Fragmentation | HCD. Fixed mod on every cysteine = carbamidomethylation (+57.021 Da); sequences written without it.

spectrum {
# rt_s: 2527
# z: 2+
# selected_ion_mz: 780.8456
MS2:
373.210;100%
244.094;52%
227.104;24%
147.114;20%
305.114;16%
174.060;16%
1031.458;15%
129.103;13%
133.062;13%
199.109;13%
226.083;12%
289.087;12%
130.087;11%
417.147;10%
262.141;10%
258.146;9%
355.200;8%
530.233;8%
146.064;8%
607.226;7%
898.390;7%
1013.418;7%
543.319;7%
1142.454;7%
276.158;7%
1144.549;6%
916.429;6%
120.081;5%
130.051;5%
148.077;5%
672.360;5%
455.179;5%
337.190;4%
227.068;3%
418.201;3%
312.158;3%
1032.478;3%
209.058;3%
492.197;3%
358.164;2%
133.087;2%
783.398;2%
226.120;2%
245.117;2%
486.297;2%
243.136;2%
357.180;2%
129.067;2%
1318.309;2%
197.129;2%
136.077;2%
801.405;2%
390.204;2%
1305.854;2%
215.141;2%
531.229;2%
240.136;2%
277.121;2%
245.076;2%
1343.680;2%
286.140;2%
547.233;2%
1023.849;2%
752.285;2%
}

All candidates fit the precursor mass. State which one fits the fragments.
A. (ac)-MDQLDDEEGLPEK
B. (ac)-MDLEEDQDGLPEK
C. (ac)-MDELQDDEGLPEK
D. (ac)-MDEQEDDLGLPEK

Best fit: A

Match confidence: high, 99%
Annotated peaks: y1 at 147.114, y2 at 276.158, y3 at 373.210, y4 at 486.297, y5 at 543.319, y6 at 672.360, y7 at 801.405, y8 at 916.429, y9 at 1031.458, y10 at 1144.549, b1 at 174.060, b2 at 289.087, b3 at 417.147, b4 at 530.233, y1-H2O at 129.103, y1-NH3 at 130.087, y2-H2O at 258.146, y3-H2O at 355.200, y7-H2O at 783.398, a1 at 146.064, int(PE-CO) at 199.109, int(PE) at 227.104, int(DQ) at 244.094, int(DQL) at 357.180